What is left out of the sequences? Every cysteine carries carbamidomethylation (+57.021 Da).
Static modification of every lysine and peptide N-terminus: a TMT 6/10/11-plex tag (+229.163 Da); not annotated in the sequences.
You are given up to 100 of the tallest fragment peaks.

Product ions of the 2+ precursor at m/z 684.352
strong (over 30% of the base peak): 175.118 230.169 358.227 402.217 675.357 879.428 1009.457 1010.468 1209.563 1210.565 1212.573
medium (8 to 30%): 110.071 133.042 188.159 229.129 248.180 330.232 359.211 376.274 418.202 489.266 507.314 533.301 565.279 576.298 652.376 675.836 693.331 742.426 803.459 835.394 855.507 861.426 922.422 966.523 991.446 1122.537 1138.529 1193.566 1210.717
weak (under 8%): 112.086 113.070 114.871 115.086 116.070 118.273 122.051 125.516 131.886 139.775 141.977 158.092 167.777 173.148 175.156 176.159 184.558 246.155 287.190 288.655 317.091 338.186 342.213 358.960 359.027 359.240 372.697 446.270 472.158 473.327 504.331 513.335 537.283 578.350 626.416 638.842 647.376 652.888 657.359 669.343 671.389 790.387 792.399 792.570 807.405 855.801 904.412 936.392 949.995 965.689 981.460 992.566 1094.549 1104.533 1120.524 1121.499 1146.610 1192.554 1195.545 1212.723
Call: QMSVCSSLAR
How sure: 99%
Lower-ranked matches: -
PTMs: only the fixed ones
Formula: C52[13C]4H99N16[15N]O18S2
Monoisotopic mass: 1366.6900 Da
Matched intensity: 43%
Backbone bonds with an ion: 9 of 9
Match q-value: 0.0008
From protein: 3'(2'),5'-bisphosphate nucleotidase 1 (BPNT1, M3XEI7)
Observed mass: 1366.689 Da
Assigned peaks: cleaved tag = 230.17 | y9 = 1010.47 | y1 = 175.12 | b1 = 358.23 | b7 = 1009.46 | y8 = 879.43 | a1 = 330.23 | b3 = 576.30 | b7-H2O = 991.45 | precursor-NH3^2+ = 675.84 | b2 = 489.27 | b6 = 922.42 | y2-NH3 = 229.13 | b8 = 1122.54 | b5 = 835.39 | y5 = 533.30 | y8-H2O = 861.43 | y6 = 693.33 | imm C(cam) = 133.04 | y7 = 792.40 | y1-NH3 = 158.09 | y3-NH3 = 342.21 | b6-H2O = 904.41 | b8-H2O = 1104.53 | a8 = 1094.55 | a7 = 981.46 | b4-H2O = 657.36 | y2 = 246.16 | imm R-NH3 = 112.09 | y4 = 446.27 | y3 = 359.24 | a5 = 807.41

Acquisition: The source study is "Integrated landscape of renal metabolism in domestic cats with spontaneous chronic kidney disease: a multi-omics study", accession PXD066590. The origin of the sample is Felis catus. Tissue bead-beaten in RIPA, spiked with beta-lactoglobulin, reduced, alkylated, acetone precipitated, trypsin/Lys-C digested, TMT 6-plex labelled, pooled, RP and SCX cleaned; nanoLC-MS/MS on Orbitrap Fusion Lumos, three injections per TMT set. Conditions of this sample: material: kidney cortex. Digestion: trypsin. These spectra were measured on Orbitrap Fusion Lumos.